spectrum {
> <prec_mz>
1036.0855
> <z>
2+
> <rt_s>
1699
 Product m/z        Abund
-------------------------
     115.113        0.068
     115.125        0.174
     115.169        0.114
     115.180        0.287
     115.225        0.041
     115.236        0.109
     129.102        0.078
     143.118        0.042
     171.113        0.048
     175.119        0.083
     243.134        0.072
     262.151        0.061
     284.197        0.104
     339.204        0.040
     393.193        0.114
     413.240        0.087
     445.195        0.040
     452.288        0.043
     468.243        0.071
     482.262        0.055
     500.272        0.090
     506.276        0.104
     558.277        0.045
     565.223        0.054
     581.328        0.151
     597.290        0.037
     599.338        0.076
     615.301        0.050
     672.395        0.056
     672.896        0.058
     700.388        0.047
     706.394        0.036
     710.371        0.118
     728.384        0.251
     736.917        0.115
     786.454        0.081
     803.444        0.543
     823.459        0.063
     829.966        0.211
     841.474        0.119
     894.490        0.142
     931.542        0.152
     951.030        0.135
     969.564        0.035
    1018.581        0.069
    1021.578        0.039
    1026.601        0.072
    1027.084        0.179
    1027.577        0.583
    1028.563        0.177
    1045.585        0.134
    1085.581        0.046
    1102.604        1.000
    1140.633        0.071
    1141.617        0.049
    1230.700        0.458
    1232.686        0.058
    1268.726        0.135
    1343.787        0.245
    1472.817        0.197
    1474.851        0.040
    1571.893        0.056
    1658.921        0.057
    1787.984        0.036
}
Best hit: GIIESVELKGNKPSIIMSR, high
PTMs: none | Molecular formula: C90H159N25O28S | Calculated monoisotopic mass: 2070.1507 Da | Intensity explained: 81% | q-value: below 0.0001 | Protein match: Transcription termination/antitermination protein NusA (nusA, F0RCH8) | Protein positions: 184-202 | Species: Cellulophaga lytica | Residues whose order the peaks leave open: G1-I2, S14-I15
Explained peaks: 143.118 = a2; 171.113 = b2; 175.119 = y1; 243.134 = int(IE); 262.151 = y2; 284.197 = b3; 393.193 = y3; 413.240 = b4; 445.195 = int(ESVE); 482.262 = b5-H2O; 500.272 = b5; 506.276 = y4; 581.328 = b6-H2O; 599.338 = b6; 672.395 = y12²⁺; 672.896 = y12²⁺ 13C; 700.388 = a7; 706.394 = y6; 710.371 = b7-H2O; 728.384 = b7; 736.917 = y13²⁺; 786.454 = y14²⁺; 803.444 = y7; 823.459 = b8-H2O; 829.966 = y15²⁺; 841.474 = b8; 894.490 = y16²⁺; 931.542 = y8; 951.030 = y17²⁺; 969.564 = b9; 1027.084 = parent-H2O²⁺; 1027.577 = parent-NH3²⁺; 1028.563 = y9-NH3; 1045.585 = y9; 1085.581 = y10-NH3; 1102.604 = y10; 1140.633 = b11; 1230.700 = y11; 1268.726 = b12; 1343.787 = y12; 1472.817 = y13; 1571.893 = y14; 1658.921 = y15; 1787.984 = y16

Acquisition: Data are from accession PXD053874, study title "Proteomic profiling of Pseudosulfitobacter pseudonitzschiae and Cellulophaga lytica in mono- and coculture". Species in the dataset: Cellulophaga lytica and Pseudosulfitobacter pseudonitzschiae. Conditions of this sample: material: cells from agar colonies; medium: RMAR agar (1.2% agar). The protein sample was treated with trypsin for digestion. The measurements used Orbitrap Exploris 480 as the mass spectrometer and HCD for fragmentation.